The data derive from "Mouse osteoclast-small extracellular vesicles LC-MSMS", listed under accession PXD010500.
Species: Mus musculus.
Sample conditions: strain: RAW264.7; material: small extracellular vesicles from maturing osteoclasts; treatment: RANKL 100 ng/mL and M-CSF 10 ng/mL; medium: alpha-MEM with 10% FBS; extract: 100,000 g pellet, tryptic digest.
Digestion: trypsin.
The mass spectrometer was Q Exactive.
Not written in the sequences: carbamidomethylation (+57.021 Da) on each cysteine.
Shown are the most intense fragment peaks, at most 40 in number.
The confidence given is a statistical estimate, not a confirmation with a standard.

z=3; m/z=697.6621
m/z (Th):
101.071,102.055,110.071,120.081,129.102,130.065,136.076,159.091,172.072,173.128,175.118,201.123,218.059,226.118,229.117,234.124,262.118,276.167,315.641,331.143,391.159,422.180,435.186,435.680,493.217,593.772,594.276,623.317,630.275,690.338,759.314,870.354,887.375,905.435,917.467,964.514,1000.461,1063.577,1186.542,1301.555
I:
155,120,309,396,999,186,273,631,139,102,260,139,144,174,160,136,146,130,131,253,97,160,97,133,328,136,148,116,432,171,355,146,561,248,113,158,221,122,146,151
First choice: KNFEASLDWLQEHACSR
How sure: 99%
Mass error: +0.2 ppm
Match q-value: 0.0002
Taxon: Mus musculus
Order taken from the database: K1-L7, C15-S16
Marked peaks: Q immonium 101.071, E immonium 102.055, H immonium 110.071, F immonium 120.081, W immonium 159.091, internal-SL-28 173.128, y1 175.118, internal-SL 201.123, b2-17 226.118, internal-LD 229.117, internal-NF-28 234.124, internal-NF 262.118, y5^2+ 315.641, internal-NFE 391.159, y3 422.180, y7-18^2+ 435.186, y7-17^2+ 435.680, y4 493.217, y9^2+ 593.772, y9^2+ M+1 594.276, y5 630.275, y6 759.314, y7-17 870.354, y7 887.375, b8 905.435, y8 1000.461, y9 1186.542, y10 1301.555